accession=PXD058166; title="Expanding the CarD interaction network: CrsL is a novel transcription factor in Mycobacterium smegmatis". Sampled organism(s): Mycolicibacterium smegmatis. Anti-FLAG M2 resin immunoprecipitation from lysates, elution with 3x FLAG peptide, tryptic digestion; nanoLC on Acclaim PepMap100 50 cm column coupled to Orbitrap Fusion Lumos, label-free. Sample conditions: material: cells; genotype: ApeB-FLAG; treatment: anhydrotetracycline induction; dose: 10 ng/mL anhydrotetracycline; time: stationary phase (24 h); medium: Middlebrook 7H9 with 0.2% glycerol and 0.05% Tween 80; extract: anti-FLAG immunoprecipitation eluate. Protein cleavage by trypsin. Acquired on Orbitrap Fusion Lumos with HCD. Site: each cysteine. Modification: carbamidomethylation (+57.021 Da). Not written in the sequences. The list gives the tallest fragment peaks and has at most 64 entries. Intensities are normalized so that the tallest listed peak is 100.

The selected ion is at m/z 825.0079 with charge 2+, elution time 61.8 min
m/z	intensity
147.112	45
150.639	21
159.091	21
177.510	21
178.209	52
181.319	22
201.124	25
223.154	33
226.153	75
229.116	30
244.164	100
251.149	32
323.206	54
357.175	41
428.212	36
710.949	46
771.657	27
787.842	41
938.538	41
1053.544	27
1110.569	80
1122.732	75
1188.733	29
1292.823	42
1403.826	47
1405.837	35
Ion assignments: 147.112: y(1) +K, 1122.732: y(11), 1292.823: y(13) +AV, 710.949: y(14)²⁺ +Q, 229.116: b(2) +DL, 357.175: b(3) +Q, 428.212: b(4) +A, 938.538: b(9), 1403.826: b(14), 201.124: a(2)
Likeliest peptide: DLQAVAALRPILAAVK
Confidence in the match: 90%
Modifications: none | Elemental formula: C75H133N21O20 | Theoretical neutral mass: 1648.0036 Da | Intensity explained: 39% | Bonds covered: 7 of 15 | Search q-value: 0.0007 | Protein's organism: Mycolicibacterium smegmatis | Observed mass: 1648.001 Da | Residues whose order the peaks leave open: D1-L2, A6-R9, P10-A14